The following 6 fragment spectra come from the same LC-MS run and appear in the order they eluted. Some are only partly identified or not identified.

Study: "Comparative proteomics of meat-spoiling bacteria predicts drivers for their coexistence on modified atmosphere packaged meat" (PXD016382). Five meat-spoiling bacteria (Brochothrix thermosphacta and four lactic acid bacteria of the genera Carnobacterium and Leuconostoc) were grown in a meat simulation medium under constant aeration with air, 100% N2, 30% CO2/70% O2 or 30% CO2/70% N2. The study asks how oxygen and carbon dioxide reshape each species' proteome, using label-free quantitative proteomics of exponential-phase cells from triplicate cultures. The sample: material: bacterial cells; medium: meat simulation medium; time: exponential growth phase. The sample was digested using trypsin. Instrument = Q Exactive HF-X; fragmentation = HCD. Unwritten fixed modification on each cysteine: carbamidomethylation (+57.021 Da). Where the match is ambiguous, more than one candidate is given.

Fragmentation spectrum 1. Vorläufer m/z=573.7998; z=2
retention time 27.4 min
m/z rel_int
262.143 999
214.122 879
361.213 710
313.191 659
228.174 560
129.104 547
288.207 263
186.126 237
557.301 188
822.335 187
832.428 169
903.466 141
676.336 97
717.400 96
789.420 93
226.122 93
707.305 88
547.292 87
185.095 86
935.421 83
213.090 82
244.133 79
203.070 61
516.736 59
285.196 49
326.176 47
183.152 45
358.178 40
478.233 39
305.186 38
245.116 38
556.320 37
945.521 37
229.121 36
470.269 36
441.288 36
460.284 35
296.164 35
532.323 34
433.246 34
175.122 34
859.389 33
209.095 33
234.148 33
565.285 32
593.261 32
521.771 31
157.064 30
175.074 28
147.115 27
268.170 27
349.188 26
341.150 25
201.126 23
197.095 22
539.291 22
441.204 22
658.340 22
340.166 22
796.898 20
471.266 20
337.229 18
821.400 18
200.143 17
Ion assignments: 175.122 [y_1 +R], 288.207 [y_2 +I], 547.292 [y_5 +GSD], 676.336 [y_6 +E], 789.420 [y_7 +L], 903.466 [y_8 +N], 244.133 [b_2 +DK], 358.178 [b_3 +N], 471.266 [b_4 +L], 859.389 [b_8], 226.122 [b_2-H2O], 340.166 [b_3-H2O], 341.150 [b_3-NH3], 478.233 [b_9-NH3^2+], 565.285 [parent-NH3^2+]
What it could be:
- DKNLEGSDIR - 90%
Mods: none | Mass error: +15.1 ppm | Bonds covered: 6 of 9 | Order taken from the database: D1-K2, G6-D8

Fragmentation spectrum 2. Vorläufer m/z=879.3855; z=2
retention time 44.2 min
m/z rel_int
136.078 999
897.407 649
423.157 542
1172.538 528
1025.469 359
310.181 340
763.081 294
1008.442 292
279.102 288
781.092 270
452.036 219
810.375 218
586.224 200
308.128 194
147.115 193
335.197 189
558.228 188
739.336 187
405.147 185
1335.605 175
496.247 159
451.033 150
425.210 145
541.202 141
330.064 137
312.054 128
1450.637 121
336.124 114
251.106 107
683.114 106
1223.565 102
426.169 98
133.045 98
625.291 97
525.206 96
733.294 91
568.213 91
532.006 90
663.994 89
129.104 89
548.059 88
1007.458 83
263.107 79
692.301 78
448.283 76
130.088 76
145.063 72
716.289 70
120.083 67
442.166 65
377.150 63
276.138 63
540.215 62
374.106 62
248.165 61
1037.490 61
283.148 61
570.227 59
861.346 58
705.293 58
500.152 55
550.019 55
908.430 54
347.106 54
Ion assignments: 147.115 [y_1 +K], 310.181 [y_2 +Y], 425.210 [y_3 +D], 496.247 [y_4 +A], 625.291 [y_5 +E], 739.336 [y_6 +N], 810.375 [y_7 +A], 897.407 [y_8 +S], 1025.469 [y_9 +Q], 1172.538 [y_10 +F], 1335.605 [y_11 +Y], 1450.637 [y_12 +D], 145.063 [b_2 +SG], 308.128 [b_3 +Y], 423.157 [b_4 +D], 586.224 [b_5 +Y], 733.294 [b_6 +F], 861.346 [b_7 +Q], 129.104 [y_1-H2O], 130.088 [y_1-NH3], 1007.458 [y_9-H2O], 1008.442 [y_9-NH3], 405.147 [b_4-H2O], 568.213 [b_5-H2O], 558.228 [a_5], 705.293 [a_6], 251.106 [internal YD-CO], 276.138 [internal FQ], 279.102 [internal YD], 336.124 [internal GYD], 442.166 [internal YDY], 120.083 [F immonium], 136.078 [Y immonium]
What it could be:
- SGYDYFQSANEADYK - 99%
Mods: none | Mass error: +19.8 ppm | Bonds covered: 13 of 14 | Order taken from the database: S1-G2

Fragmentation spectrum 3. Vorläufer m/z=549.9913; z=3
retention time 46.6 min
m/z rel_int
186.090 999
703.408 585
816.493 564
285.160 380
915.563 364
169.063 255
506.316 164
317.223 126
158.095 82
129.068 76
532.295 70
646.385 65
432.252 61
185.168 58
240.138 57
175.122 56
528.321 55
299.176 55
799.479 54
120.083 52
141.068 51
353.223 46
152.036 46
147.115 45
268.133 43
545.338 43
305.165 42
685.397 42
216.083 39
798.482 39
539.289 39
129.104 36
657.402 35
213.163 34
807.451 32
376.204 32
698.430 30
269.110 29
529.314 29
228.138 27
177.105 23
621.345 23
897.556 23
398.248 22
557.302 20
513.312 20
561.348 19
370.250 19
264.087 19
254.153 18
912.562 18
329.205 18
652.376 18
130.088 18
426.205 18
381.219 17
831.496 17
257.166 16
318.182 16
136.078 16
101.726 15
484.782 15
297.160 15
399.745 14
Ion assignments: 147.115 [y_1 +K], 657.402 [y_6], 329.205 [y_6^2+], 561.348 [b_5], 130.088 [y_1-NH3], 120.083 [F immonium]
What it could be:
- KATIFLTDTPAQITK - 60%
- none of these - 40%

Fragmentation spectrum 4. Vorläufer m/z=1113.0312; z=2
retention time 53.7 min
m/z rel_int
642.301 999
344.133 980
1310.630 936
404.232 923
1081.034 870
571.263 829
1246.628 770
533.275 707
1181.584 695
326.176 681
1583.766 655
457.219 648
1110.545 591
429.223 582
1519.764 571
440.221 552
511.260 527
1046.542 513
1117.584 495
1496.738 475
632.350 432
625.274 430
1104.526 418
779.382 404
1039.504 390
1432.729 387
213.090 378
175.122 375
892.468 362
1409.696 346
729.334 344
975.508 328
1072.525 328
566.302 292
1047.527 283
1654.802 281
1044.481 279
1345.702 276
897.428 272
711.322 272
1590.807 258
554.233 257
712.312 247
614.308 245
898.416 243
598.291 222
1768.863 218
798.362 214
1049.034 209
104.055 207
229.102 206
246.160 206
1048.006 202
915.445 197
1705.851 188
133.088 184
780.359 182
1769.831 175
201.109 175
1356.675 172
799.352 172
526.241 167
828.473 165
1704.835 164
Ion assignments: 175.122 [y_1 +R], 246.160 [y_2 +A], 404.232 [y_4 +GT], 533.275 [y_5 +E], 632.350 [y_6 +V], 779.382 [y_7 +M(ox)], 892.468 [y_8 +L], 1039.504 [y_9 +M(ox)], 1110.545 [y_10 +A], 1181.584 [y_11 +A], 1310.630 [y_12 +E], 1409.696 [y_13 +V], 1496.738 [y_14 +S], 1583.766 [y_15 +S], 1654.802 [y_16 +A], 229.102 [b_2 +MP], 344.133 [b_3 +D], 457.219 [b_4 +L], 571.263 [b_5 +N], 642.301 [b_6 +A], 729.334 [b_7 +S], 915.445 [b_9 +SV], 1044.481 [b_10 +E], 828.473 [y_8-CH4SO], 975.508 [y_9-CH4SO], 1046.542 [y_10-CH4SO], 1117.584 [y_11-CH4SO], 1246.628 [y_12-CH4SO], 1345.702 [y_13-CH4SO], 1432.729 [y_14-CH4SO], 1519.764 [y_15-CH4SO], 1590.807 [y_16-CH4SO], 554.233 [b_5-NH3], 625.274 [b_6-NH3], 711.322 [b_7-H2O], 712.312 [b_7-NH3], 798.362 [b_8-H2O], 897.428 [b_9-H2O], 898.416 [b_9-NH3], 201.109 [a_2], 429.223 [a_4], 614.308 [a_6], 1081.034 [parent-CH4SO^2+], 1104.526 [parent-NH3^2+], 213.090 [internal PD], 326.176 [internal PDL], 440.221 [internal PDLN], 511.260 [internal PDLNA], 598.291 [internal PDLNAS], 104.055 [M immonium]
What it could be:
- MPDLNASSVEAAM(ox)LM(ox)VEGTAR - 99%
Mods: oxidation on M13 and oxidation on M15 | Mass error: +13.7 ppm | Bonds covered: 18 of 20 | Order taken from the database: M1-P2, G18-T19

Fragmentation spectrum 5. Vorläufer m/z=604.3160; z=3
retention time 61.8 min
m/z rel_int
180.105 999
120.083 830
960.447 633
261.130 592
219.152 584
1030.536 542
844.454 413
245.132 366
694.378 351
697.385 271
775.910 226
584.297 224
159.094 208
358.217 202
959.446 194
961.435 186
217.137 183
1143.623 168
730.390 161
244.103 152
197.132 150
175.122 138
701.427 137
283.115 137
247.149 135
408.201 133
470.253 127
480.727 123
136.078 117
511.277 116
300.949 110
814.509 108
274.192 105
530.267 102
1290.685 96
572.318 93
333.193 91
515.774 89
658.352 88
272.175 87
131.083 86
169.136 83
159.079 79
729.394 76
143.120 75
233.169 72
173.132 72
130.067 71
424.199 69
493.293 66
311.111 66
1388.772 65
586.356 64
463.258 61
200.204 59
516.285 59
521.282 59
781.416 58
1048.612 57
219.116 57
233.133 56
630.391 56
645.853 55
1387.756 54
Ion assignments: 175.122 [y_1 +R], 333.193 [y_3 +SA], 470.253 [y_4 +H], 584.297 [y_5 +N], 697.385 [y_6 +L], 844.454 [y_7 +F], 1030.536 [y_8 +W], 515.774 [y_8^2+], 1143.623 [y_9 +I], 572.318 [y_9^2+], 1290.685 [y_10 +F], 645.853 [y_10^2+], 1387.756 [y_11 +P], 694.378 [y_11^2+], 775.910 [y_12^2+ +Y], 261.130 [b_2 +IM(ox)], 424.199 [b_3 +Y], 197.132 [b_2-CH4SO], 233.133 [a_2], 131.083 [internal SA-CO], 159.079 [internal SA], 217.137 [internal PF-CO], 245.132 [internal PF], 283.115 [internal M(ox)Y-CO], 311.111 [internal M(ox)Y], 358.217 [internal PFI], 408.201 [internal YPF], 521.282 [internal YPFI], 120.083 [F immonium], 136.078 [Y immonium], 159.094 [W immonium]
What it could be:
- IM(ox)YPFIWFLNHSAR - 99%
Mods: oxidation on M2 | Mass error: +13.1 ppm | Bonds covered: 11 of 13 | Order taken from the database: I1-M2, S12-A13

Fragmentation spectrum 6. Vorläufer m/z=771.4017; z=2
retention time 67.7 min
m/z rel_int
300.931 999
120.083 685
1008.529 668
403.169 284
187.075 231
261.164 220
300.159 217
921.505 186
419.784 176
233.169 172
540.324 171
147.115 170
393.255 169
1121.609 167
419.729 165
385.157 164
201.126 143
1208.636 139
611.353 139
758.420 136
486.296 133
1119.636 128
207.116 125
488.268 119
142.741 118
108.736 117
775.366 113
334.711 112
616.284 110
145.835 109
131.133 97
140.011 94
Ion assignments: 147.115 [y_1 +K], 393.255 [y_3 +FV], 540.324 [y_4 +F], 611.353 [y_5 +A], 758.420 [y_6 +F], 921.505 [y_7 +Y], 1008.529 [y_8 +S], 1121.609 [y_9 +I], 1208.636 [y_10 +S], 187.075 [b_2 +EG], 403.169 [b_4-H2O], 201.126 [internal SI], 120.083 [F immonium]
What it could be:
- EGFSISYFAFFVK - 99%
Mods: none | Mass error: +18.6 ppm | Bonds covered: 10 of 12 | Order taken from the database: E1-G2, F11-V12